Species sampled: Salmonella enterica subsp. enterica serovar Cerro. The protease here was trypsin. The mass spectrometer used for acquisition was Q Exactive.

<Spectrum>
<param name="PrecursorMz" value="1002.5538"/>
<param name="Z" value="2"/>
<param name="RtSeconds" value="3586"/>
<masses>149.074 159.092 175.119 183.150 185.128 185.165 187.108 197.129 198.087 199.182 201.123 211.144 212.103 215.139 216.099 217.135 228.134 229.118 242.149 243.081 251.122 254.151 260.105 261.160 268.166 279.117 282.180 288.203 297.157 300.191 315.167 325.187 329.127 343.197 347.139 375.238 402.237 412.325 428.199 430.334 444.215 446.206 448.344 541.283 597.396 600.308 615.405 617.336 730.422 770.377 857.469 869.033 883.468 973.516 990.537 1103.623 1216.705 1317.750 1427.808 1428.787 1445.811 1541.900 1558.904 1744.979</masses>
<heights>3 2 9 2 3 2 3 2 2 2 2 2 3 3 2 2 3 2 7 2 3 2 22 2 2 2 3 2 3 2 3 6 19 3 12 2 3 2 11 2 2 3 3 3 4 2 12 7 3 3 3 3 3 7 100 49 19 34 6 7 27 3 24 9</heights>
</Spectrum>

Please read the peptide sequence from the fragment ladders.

Given a precursor m/z of 1002.5538 and a charge of 2+, the neutral mass equals 2003.093 Da.

In the y series, reading runs from the C-terminus and begins at water plus a proton (19.018):
y1 175.119: +156.101 = R
y2 288.203: +113.084 = L/I
y3 375.238: +87.035 = S
y5 617.336: +242.098 = maybe N + Q; order not shown
y6 730.422: +113.086 = L/I
y8 990.537: +260.115 = maybe L/I + M(+15.99), or P + Y; order not shown
y9 1103.623: +113.086 = L/I
y10 1216.705: +113.082 = L/I
y11 1317.750: +101.045 = T
y12 1445.811: +128.061 = Q
y13 1558.904: +113.093 = L/I
Last y ion to whole peptide (MH+): 445.20 = a gap of unknown composition

b ions, from the N-terminus, starting at a proton (1.007):
b2 260.105: +259.098 = maybe C + R, or M + Q; order not shown
b3 347.139: +87.034 = S
b4 446.206: +99.067 = V

That gives <gap 259.098>SVLQTLL<gap 260.115>L<gap 242.098>SLR; these steps do not settle the rest. Each L may be isoleucine.

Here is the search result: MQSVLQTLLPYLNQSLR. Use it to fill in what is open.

The gap of 259.098 is MQ, calculated 259.099.
The gap of 260.115 is PY, calculated 260.116.
The gap of 242.098 is NQ, calculated 242.102.
Peptide mass: 2003.087 Da (calculated).

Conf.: high, 99%
Identified fragments: y1+ = 175.12, int. LP-CO = 183.15, int. SV = 187.11, int. TL-H2O = 197.13, int. QS-H2O = 198.09, int. SL = 201.12, int. LP = 211.14, int. TL = 215.14, int. QS = 216.10, int. LN = 228.13, int. LQ = 242.15, b2-NH3+ = 243.08, b2+ = 260.11, int. SVL-H2O = 282.18, y2+ = 288.20, int. QSV-H2O = 297.16, int. SVL = 300.19, int. QSV = 315.17, int. LQT-H2O = 325.19, b3-H2O+ = 329.13, int. LQT = 343.20, b3+ = 347.14, y3+ = 375.24, b4-H2O+ = 428.20, b4+ = 446.21, b5-H2O+ = 541.28, y5-NH3+ = 600.31, y5+ = 617.34, y6+ = 730.42, b8-H2O+ = 883.47, y8-NH3+ = 973.52, y8+ = 990.54, y9+ = 1103.62, y10+ = 1216.71, y11+ = 1317.75, y12-H2O+ = 1427.81, y12-NH3+ = 1428.79, y12+ = 1445.81, y13+ = 1558.90